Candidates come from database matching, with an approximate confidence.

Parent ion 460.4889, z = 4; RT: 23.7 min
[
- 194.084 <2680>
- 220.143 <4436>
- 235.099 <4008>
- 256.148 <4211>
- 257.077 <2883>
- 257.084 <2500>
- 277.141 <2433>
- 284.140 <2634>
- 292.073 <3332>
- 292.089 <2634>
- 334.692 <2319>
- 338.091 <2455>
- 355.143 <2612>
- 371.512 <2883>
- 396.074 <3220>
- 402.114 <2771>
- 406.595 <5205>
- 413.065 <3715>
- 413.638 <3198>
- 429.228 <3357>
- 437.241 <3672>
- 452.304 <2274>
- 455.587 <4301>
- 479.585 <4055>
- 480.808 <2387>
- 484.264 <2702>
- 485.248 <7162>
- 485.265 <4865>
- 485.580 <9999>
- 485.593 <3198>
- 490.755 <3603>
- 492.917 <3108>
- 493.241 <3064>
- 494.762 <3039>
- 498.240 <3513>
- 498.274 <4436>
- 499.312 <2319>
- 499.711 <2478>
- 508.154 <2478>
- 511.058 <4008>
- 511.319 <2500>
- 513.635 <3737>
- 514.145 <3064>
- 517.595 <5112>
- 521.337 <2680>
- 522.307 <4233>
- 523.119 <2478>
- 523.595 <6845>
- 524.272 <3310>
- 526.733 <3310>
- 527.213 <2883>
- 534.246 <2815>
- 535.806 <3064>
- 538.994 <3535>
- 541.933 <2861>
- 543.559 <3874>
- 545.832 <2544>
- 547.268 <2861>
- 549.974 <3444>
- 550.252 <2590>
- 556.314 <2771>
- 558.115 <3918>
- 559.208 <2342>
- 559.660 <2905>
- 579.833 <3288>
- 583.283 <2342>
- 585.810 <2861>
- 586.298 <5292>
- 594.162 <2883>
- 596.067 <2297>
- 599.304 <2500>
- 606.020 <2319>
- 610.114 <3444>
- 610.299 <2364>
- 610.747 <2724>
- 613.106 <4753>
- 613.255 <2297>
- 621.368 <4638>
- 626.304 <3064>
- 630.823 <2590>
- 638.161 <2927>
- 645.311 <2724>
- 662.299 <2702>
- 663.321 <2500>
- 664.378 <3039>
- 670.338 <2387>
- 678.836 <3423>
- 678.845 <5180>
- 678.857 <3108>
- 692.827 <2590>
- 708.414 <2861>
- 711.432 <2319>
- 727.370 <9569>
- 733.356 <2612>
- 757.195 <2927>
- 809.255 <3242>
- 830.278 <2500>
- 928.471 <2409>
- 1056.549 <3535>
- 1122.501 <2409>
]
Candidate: SALNPWNKEMGDHLVK
Match confidence: 90%
Mods: none | Elemental formula: C81H127N23O24S | Theoretical neutral mass: 1837.9145 Da | Error: +6.5 ppm | Share of listed intensity explained: 13% | Neutral mass: 1837.926 Da
Labelled peaks: y6++ at 334.692, y12+++ at 485.248, y12+++ isotope at 485.580, y10++ at 585.810, y11-NH3++ at 670.338, y11++ at 678.836, y12++ at 727.370, y8+ at 928.471, y9+ at 1056.549

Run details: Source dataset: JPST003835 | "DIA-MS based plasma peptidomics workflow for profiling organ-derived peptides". Material from Mus musculus was analysed. The sample: material: liver; extract: endogenous peptide extract. Data were acquired on peptides that had not been treated with a protease. Note that the instrument was timsTOF HT.